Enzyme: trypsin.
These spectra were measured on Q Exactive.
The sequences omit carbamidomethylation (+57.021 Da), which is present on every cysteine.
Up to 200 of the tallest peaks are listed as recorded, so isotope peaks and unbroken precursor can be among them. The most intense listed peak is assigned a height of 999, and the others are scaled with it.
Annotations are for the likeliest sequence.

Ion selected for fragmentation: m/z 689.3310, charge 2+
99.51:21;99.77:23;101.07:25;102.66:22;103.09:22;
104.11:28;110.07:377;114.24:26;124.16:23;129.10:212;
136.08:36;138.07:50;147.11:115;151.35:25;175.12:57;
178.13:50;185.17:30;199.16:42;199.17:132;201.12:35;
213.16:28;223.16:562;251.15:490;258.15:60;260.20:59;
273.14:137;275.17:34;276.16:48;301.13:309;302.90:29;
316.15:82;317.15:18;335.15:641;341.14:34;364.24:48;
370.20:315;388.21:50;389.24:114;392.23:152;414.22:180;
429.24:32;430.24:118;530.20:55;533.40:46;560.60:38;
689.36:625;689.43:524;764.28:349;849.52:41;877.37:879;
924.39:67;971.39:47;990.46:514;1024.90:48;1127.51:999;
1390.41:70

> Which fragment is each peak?
110.07 imm. H, 175.12 y1, 223.16 a2, 251.15 b2, 335.15 y2, 364.24 internal-IHI, 370.20 b3-H2O, 388.21 b3, 530.20 y4-NH3, 764.28 y6, 877.37 y7, 990.46 y8, 1127.51 y9

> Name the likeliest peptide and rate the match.
1. HIHILGCPDCR (99%)

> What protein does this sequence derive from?
Uncharacterized protein (FUT82_13680, A0A0B7GT74, Treponema phagedenis), residues 122 to 132.